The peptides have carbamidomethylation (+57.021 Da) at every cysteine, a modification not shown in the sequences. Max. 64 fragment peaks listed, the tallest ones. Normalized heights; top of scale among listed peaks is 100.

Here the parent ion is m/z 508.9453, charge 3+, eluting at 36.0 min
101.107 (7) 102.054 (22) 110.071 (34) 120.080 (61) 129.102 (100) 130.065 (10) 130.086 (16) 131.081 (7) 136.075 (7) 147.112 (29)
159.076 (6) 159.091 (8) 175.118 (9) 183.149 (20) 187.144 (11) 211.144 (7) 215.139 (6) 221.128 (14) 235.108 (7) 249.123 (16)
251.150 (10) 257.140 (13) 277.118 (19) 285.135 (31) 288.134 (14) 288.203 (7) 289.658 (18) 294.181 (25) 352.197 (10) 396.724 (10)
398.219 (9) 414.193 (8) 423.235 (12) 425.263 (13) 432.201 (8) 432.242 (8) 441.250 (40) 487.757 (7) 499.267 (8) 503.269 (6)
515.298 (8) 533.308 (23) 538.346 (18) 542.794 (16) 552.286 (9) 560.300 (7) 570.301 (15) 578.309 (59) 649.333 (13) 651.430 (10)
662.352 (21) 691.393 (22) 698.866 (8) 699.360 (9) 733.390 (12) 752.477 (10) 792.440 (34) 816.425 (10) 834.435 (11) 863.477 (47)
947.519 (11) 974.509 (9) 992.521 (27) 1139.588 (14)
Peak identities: 101.107 -> a1; 102.054 -> imm E; 110.071 -> imm H; 120.080 -> imm F; 129.102 -> y1-H2O; 130.086 -> y1-NH3; 131.081 -> internal-GT-CO; 147.112 -> y1; 159.076 -> internal-GT; 187.144 -> internal-TI-CO; 211.144 -> b2-NH3; 215.139 -> internal-TI; 221.128 -> y3^2; 249.123 -> internal-TF; 251.150 -> internal-IH; 257.140 -> internal-HF-CO; 277.118 -> internal-FE; 285.135 -> internal-HF; 289.658 -> y4^2; 294.181 -> y2; 352.197 -> internal-TIH; 396.724 -> y6^2; 398.219 -> internal-IHF; 423.235 -> y7-H2O^2; 432.201 -> internal-HFF; 432.242 -> y7^2; 441.250 -> y3; 487.757 -> y8-H2O^2; 499.267 -> internal-TIHF; 503.269 -> p-NH3^3; 515.298 -> b5-H2O; 533.308 -> b5; 542.794 -> b10^2; 560.300 -> y4-H2O; 570.301 -> y9^2; 578.309 -> y4; 649.333 -> y11^2; 662.352 -> b6; 691.393 -> y5; 698.866 -> y12^2; 733.390 -> b7; 792.440 -> y6; 816.425 -> b8-H2O; 834.435 -> b8; 863.477 -> y7; 947.519 -> b9; 974.509 -> y8-H2O; 992.521 -> y8; 1139.588 -> y9
Best hit: KVGTFEATIHFFK (prob. 0.99)
Mods: none
Elemental formula: C74H109N17O18
Calculated mass: 1523.8136 Da
Explained intensity: 85%
Species: Prevotella intermedia
Neutral mass: 1523.814 Da
Residues whose order the peaks leave open: G3-T4
Likely interfering peptide: GNHNYWTLLHLR [z=3] - 175.118 -> y1; 288.203 -> y2; 425.263 -> y3; 538.346 -> y4; 651.430 -> y5; 752.477 -> y6

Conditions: Sample: Prevotella intermedia ATCC 25611 = DSM 20706. Cleaved with trypsin. The mass spectrometer was Orbitrap Fusion Lumos.